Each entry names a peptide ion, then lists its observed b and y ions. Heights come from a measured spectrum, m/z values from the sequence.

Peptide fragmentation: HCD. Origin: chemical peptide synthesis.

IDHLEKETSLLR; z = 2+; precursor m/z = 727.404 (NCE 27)
175.119 7 y1
288.203 1 y2
366.177 20 b3
479.261 13 b4
488.319 1 y4
544.819 1 y9^2
589.367 7 y5
608.304 12 b5
613.349 100 y10^2
670.862 16 y11^2
718.409 85 y6
736.399 3 b6
846.504 18 y7
865.441 1 b7
966.489 1 b8
975.547 30 y8
1088.631 16 y9
1279.689 3 b11

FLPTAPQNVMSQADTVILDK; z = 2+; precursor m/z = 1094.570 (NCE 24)
375.224 5 y3
488.308 4 y4
530.297 7 b5
829.925 20 y15^2
865.443 7 y16^2
964.493 100 y18^2
1021.035 3 y19^2
1089.579 4 y10
1220.619 6 y11
1319.688 3 y12
1658.842 34 y15

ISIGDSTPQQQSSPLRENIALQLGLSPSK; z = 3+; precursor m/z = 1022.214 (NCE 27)
147.113 14 y1
201.123 44 b2
331.198 33 y3
418.230 21 y4
486.256 14 b5
588.335 17 y6
674.336 13 b7
701.419 9 y7
868.507 14 y16^2
955.539 30 y18^2
1019.568 20 y19^2
1147.627 14 y21^2
1196.153 100 y22^2
1290.193 16 y24^2
1376.217 34 y26^2
1432.759 14 y27^2

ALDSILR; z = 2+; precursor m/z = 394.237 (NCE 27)
175.119 5 y1
185.128 16 b2
288.203 4 y2
300.155 3 b3
358.719 1 y6^2
387.187 1 b4
401.287 4 y3
488.319 26 y4
603.346 100 y5
716.430 5 y6

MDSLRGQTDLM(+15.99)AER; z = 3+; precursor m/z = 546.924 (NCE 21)
175.119 3 y1
247.075 27 b2
318.163 8 y5^2
334.107 2 b3
375.199 11 y3
375.676 2 y6^2
394.690 1 b7^2
426.200 3 y7^2
445.213 3 b8^2
502.727 16 b9^2
518.740 2 y9^2
522.234 18 y4
559.269 9 b10^2
596.791 8 y10^2
603.292 6 b5
632.787 5 b11^2
635.318 14 y5
653.333 8 y11^2
696.849 91 y12^2
750.345 14 y6
754.362 100 y13^2
788.372 6 b7
851.393 8 y7
1004.447 8 b9

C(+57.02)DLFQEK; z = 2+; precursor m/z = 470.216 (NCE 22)
147.113 21 y1
276.065 89 b2
276.155 25 y2
332.687 6 y5^2
389.149 48 b3
390.200 1 y6^2
404.214 32 y3
536.217 10 b4
551.282 96 y4
664.366 100 y5
779.393 34 y6
793.319 6 b6

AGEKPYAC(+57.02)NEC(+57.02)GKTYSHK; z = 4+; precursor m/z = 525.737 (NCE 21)
129.066 13 b2
323.663 2 b6^2
359.182 17 b7^2
408.521 2 y10^3
439.197 13 b8^2
461.864 21 y11^3
485.543 8 y12^3
490.735 9 y8^2
555.256 8 y9^2
560.740 4 b10^2
572.249 3 y14^3
612.277 44 y10^2
614.947 14 y15^3
646.320 11 b6
651.945 14 b17^3
657.961 58 y16^3
676.968 100 y17^3
692.293 45 y11^2
717.357 16 b7
727.811 14 y12^2
857.869 10 y14^2

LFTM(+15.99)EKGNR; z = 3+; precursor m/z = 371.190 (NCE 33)
175.119 100 y1
346.183 76 y3
375.682 49 y6^2
426.206 83 y7^2
474.278 69 y4
499.740 54 y8^2
603.321 91 y5
750.356 24 y6

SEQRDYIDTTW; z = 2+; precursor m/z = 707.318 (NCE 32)
205.097 84 y1
217.082 17 b2
306.145 60 y2
390.170 3 b6^2
407.193 1 y3
446.712 2 b7^2
501.242 7 b4
504.225 7 b8^2
554.749 4 b9^2
616.269 24 b5
779.332 47 b6
892.416 53 b7
1007.443 100 b8
1069.495 2 y8
1108.491 27 b9
1209.538 24 b10

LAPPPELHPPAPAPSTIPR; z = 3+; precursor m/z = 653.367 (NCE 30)
175.119 7 y1
185.128 6 b2
272.172 2 y2
282.181 40 b3
335.698 6 y6^2
379.234 2 b4
419.743 6 y8^2
428.240 5 b8^2
455.261 2 y9^2
503.788 6 y10^2
552.314 62 y11^2
560.811 2 b11^2
605.329 5 b6
620.844 9 y12^2
670.388 11 y6
718.413 5 b7
741.425 3 y7
790.433 28 y15^2
838.478 13 y8
838.960 100 y16^2
855.472 10 b8
909.515 3 y9
1006.568 13 y10
1103.621 48 y11
1240.680 3 y12

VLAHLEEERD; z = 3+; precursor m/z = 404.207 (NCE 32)
134.045 19 y1
213.160 4 b2
290.146 9 y2
419.188 21 y3
421.256 3 b4
464.212 87 y7^2
499.731 26 y8^2
548.231 17 y4
556.273 20 y9^2
677.274 57 y5
790.358 100 y6
927.417 12 y7
998.454 4 y8

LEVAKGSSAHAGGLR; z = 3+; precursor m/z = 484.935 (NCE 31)
175.119 32 y1
243.134 93 b2
305.675 34 y6^2
341.193 13 y7^2
342.202 18 b3
402.246 44 y4
456.736 63 y10^2
473.283 45 y5
490.762 13 b10^2
520.783 98 y11^2
526.280 16 b11^2
556.302 100 y12^2
605.836 82 y13^2
610.342 16 y6
843.457 12 b9
912.465 39 y10

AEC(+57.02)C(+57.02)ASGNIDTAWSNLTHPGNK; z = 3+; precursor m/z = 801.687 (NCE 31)
147.113 4 y1
201.087 36 b2
261.156 5 y2
318.177 6 y3
361.118 28 b3
415.230 100 y4
440.735 2 y8^2
484.251 5 y9^2
521.148 6 b4
552.289 20 y5
577.291 10 y10^2
592.185 6 b5
612.810 3 y11^2
663.333 6 y12^2
679.217 3 b6
720.847 4 y13^2
766.421 9 y7
777.389 6 y14^2
834.410 3 y15^2
850.282 3 b8
862.921 14 y16^2
880.464 18 y8
906.437 20 y17^2
941.956 18 y18^2
963.366 3 b9
967.496 48 y9
1021.971 11 y19^2
1101.986 4 y20^2
1153.575 34 y10
1224.612 15 y11
1250.478 2 b12
1325.660 12 y12
1440.687 18 y13